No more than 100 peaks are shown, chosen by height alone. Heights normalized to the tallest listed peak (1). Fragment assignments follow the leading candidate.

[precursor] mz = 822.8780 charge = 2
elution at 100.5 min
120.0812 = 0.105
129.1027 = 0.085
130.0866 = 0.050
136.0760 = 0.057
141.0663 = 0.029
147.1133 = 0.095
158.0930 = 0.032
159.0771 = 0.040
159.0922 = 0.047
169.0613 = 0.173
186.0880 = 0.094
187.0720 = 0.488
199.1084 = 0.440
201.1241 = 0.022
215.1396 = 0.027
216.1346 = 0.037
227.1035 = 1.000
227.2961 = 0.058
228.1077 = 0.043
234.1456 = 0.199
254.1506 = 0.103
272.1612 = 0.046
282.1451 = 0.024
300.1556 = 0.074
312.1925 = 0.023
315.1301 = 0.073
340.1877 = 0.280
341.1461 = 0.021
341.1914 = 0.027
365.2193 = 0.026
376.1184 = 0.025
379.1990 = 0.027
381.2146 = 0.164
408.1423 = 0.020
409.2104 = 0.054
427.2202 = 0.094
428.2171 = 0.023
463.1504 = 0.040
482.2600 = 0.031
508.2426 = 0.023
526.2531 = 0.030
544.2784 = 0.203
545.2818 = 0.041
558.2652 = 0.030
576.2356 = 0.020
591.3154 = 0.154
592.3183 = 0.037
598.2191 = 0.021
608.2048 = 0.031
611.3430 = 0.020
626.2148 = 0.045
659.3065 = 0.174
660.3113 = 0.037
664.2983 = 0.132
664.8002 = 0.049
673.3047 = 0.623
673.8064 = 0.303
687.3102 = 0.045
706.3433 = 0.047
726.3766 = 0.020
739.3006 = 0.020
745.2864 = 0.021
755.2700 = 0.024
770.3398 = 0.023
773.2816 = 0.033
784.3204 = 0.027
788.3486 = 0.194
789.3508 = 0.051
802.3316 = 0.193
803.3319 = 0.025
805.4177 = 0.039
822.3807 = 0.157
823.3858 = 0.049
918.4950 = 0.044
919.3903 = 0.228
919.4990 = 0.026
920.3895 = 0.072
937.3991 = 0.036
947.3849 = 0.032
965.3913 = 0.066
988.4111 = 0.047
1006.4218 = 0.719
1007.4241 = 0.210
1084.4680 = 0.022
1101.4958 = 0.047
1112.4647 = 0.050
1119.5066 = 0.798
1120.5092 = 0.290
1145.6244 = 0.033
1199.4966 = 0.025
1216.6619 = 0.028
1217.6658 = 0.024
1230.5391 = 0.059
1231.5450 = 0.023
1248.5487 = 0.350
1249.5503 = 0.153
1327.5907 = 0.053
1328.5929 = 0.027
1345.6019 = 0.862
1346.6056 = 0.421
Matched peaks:
147.1133	y1 +K
234.1456	y2 +S
381.2146	y3 +F
544.2784	y4 +Y
659.3065	y5 +D
788.3486	y6 +E
919.3903	y7 +M
1006.4218	y8 +S
1119.5066	y9 +L
1248.5487	y10 +E
1345.6019	y11 +P
673.3047	y11++
187.0720	b2 +EG
300.1556	b3 +I
526.2531	b5 +PE
726.3766	b7 +LS
129.1027	y1-H2O
130.0866	y1-NH3
216.1346	y2-H2O
770.3398	y6-H2O
988.4111	y8-H2O
1230.5391	y10-H2O
1327.5907	y11-H2O
664.2983	y11-H2O++
169.0613	b2-H2O
282.1451	b3-H2O
379.1990	b4-H2O
508.2426	b5-H2O
159.0771	a2
272.1612	a3
199.1084	internal PE-CO
201.1241	internal LS
227.1035	internal PE
340.1877	internal IPE
376.1184	internal MED
408.1423	internal EDY
427.2202	internal PELS
463.1504	internal SMED
558.2652	internal PELSM
120.0812	F immonium
136.0760	Y immonium
228.1077	internal PE iso1
341.1914	internal IPE iso1
545.2818	y4 iso1
660.3113	y5 iso1
664.8002	y11-H2O++ iso1
673.8064	y11++ iso1
789.3508	y6 iso1
920.3895	y7 iso1
1007.4241	y8 iso1
1120.5092	y9 iso1
1231.5450	y10-H2O iso1
1249.5503	y10 iso1
1328.5929	y11-H2O iso1
1346.6056	y11 iso1
Candidate sequences:
1. EGIPELSMEDYFSK (99%)
Modifications: none
Elemental formula: C73H109N15O26S
Calculated mass: 1643.7389 Da
Mass error: +1.6 ppm
Cleavages seen: 12 of 13
Observed mass: 1643.741 Da
Order taken from the database: E1-G2

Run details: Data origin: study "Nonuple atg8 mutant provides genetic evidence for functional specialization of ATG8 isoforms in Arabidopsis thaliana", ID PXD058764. Species sampled: Arabidopsis thaliana. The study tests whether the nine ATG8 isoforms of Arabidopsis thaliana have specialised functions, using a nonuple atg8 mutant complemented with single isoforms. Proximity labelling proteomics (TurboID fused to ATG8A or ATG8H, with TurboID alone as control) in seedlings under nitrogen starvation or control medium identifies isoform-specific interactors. Proteolysis was carried out with trypsin. These are HCD spectra acquired on Orbitrap Exploris 480.